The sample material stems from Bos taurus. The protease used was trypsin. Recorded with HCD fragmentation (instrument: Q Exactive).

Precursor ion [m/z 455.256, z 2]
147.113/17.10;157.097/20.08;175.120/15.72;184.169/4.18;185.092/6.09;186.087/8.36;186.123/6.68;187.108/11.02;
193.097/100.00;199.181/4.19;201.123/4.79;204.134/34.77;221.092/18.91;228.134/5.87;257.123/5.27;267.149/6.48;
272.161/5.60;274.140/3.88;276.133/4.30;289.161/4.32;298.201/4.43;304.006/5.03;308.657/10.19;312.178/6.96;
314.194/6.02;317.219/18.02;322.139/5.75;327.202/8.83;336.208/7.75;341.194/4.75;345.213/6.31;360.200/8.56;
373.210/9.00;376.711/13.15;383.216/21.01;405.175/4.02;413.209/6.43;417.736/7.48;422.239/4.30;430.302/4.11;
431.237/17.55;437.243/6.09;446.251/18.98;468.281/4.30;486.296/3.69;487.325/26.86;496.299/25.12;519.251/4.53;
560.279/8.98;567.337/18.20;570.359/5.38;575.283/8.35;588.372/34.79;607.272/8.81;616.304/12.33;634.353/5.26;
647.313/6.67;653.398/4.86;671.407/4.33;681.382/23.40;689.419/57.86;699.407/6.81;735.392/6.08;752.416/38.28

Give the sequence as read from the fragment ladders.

Precursor (2+) at m/z 455.256: neutral mass 908.497 Da.

y ladder (C-terminus first), start = water + proton (19.018):
y1 147.113: +128.095 = K
y2 204.134: +57.021 = G
y3 317.219: +113.085 = L/I
y4 430.302: +113.083 = L/I
y5 487.325: +57.023 = G
y6 588.372: +101.047 = T
y7 689.419: +101.047 = T
Subtract the last y ion from the whole peptide (MH+): 220.09 = a gap (could be G + Y, in either order)

The b ladder begins at 1.007 (a proton) and is read from the N-terminus:
b2 221.092: +220.085 = a gap (could be G + Y, in either order)
b3 322.139: +101.047 = T

So far the sequence reads <220.085>TTGLLGK, with masses in place of the unread parts. Any L could be I.

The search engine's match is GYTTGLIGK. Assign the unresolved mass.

- GY: calculated 220.085, observed 220.085
Peptide mass: 908.497 Da (calculated).

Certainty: very high
Marked peaks:
y1 147.113
y2-H2O 186.123
y2-NH3 187.108
a2 193.097
y2 204.134
b2 221.092
internal TGL 272.161
y3 317.219
b3 322.139
y7-H2O(2+) 336.208
y7(2+) 345.213
internal TTGL 373.210
b4-H2O 405.175
y8-H2O(2+) 417.736
y4 430.302
parent-H2O(2+) 446.251
y5 487.325
y6-H2O 570.359
b6-H2O 575.283
y6 588.372
y7-H2O 671.407
y7 689.419